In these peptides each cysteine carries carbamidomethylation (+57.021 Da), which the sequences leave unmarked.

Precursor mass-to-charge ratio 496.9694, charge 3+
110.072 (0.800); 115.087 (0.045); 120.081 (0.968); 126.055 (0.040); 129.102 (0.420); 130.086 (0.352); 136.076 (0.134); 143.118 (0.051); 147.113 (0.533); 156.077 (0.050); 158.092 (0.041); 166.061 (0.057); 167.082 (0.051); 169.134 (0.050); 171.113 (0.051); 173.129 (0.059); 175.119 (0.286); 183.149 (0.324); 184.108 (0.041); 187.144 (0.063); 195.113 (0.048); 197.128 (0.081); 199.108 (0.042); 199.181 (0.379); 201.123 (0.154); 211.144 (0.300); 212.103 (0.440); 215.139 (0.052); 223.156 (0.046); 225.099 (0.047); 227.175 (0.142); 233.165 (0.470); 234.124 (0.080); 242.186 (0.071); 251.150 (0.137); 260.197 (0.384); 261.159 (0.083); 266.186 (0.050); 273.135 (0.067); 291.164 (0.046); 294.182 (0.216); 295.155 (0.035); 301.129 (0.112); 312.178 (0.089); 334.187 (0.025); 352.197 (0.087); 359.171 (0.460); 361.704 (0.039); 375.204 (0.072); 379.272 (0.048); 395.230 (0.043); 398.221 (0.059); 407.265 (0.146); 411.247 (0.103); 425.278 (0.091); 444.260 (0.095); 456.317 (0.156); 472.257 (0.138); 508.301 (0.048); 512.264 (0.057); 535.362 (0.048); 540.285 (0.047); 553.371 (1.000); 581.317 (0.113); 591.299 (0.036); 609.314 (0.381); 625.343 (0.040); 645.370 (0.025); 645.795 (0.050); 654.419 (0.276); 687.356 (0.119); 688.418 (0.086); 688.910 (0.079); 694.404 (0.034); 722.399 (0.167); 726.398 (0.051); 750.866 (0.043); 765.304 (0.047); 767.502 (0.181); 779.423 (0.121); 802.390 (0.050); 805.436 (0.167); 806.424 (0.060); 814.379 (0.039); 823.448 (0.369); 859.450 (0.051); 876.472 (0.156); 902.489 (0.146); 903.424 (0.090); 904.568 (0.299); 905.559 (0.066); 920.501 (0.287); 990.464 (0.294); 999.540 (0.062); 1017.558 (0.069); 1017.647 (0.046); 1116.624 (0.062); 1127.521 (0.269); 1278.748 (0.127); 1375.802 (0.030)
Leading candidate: IPNFLHLTPPVIK
How sure: 99%
PTMs: none
Monoisotopic mass: 1487.8864 Da
Mass error: -0.0 ppm
Matched intensity: 64%
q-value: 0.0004
Measured neutral mass: 1487.886 Da
Peaks accounted for: 147.11: y1, 260.20: y2, 456.32: y4, 553.37: y5, 654.42: y6, 767.50: y7, 904.57: y8, 1017.65: y9, 1278.75: y11, 1375.80: y12, 211.14: b2, 472.26: b4, 722.40: b6, 361.70: b6 2+, 129.10: y1-H2O, 130.09: y1-NH3, 242.19: y2-H2O, 183.15: a2, 444.26: a4, 694.40: a6, 169.13: internal PV-CO, 171.11: internal TP-CO, 184.11: internal PN-CO, 187.14: internal LT-CO, 195.11: internal PP, 197.13: internal PV, 199.11: internal TP, 212.10: internal PN, 215.14: internal LT, 223.16: internal LH-CO, 233.17: internal FL-CO, 251.15: internal LH, 261.16: internal FL, 294.18: internal PPV, 334.19: internal HLT-H2O, 352.20: internal HLT, 359.17: internal PNF, 375.20: internal NFL, 395.23: internal TPPV, 398.22: internal FLH, 407.27: internal PPVI, 512.26: internal NFLH, 609.31: internal PNFLH, 110.07: immonium H, 120.08: immonium F

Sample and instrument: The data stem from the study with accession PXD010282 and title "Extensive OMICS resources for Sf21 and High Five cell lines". The study covers Spodoptera frugiperda and Trichoplusia ni. Sample conditions: strain: Sf21; material: cells; extract: tryptic peptides, high pH reversed-phase prefractionated; method: MaxQuant Andromeda peak list, HCD FTMS. Digestion enzyme: trypsin. Peaks come from MaxQuant's processed lists, in which most multiply charged fragments are given as 1+.